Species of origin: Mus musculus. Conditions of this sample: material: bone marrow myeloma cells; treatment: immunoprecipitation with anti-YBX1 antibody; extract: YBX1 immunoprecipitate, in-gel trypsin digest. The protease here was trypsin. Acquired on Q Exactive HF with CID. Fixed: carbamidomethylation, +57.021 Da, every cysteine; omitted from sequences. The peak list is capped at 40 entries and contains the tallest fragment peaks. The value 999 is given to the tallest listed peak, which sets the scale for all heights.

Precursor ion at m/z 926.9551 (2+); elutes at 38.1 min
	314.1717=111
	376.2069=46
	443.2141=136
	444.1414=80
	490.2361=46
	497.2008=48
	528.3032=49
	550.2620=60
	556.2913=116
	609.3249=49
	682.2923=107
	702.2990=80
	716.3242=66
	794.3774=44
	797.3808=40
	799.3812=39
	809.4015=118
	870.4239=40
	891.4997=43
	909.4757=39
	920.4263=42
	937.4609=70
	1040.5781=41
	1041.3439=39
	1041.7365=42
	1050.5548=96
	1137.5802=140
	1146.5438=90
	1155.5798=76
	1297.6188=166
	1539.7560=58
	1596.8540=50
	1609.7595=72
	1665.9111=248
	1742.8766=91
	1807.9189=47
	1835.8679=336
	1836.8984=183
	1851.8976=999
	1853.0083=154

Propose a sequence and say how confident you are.
LEAELCSLQEALEGYK
Posterior probability: 0.99

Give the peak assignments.
b3 = 314.1717, b4 = 443.2141, a5 = 528.3032, b5 = 556.2913, y5 = 609.3249, b6 = 716.3242, y14-NH3(2+) = 797.3808, y7 = 809.4015, y15(2+) = 870.4239, y8-NH3 = 920.4263, y8 = 937.4609, y9 = 1050.5548, y10 = 1137.5802, y11 = 1297.6188, y13 = 1539.7560

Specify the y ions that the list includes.
y5, y7, y8, y9, y10, y11, y13 and y15.

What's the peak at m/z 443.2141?
At m/z 443.2141: b4, corresponding to the first 4 residues (LEAE), charge 1+.

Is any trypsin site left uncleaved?
None present.